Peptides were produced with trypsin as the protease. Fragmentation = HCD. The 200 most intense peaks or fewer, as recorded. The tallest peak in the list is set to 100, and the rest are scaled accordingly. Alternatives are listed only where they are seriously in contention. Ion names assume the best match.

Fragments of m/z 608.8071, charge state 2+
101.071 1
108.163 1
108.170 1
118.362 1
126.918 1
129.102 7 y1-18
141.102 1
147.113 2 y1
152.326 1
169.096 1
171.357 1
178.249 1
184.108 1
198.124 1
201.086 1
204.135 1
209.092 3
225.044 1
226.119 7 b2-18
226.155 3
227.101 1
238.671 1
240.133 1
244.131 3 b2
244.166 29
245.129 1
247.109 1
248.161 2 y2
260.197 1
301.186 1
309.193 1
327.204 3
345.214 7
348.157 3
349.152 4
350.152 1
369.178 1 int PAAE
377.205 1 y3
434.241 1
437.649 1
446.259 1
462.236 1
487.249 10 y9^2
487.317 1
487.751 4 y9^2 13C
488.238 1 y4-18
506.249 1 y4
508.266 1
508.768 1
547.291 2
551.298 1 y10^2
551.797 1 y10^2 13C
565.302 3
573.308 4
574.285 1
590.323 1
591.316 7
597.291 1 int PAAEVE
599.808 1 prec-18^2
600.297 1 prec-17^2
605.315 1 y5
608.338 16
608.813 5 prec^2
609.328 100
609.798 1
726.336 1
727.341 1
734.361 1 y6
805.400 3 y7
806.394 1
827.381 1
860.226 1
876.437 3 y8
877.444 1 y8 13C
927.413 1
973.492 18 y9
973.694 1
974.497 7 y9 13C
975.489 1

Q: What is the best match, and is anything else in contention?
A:
#1 DKPAAEVEETK, probability 99%

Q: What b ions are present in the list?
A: b2.

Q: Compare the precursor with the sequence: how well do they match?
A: Taking 608.8064 as the calculated m/z, the error equals +1.1 ppm.

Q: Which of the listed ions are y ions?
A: y1, y2, y3, y4, y5, y6, y7, y8, y9 and y10.

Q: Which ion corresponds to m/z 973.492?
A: The ion y9 gives the peak at m/z 973.492; it corresponds to the last 9 residues (PAAEVEETK), charge 1+.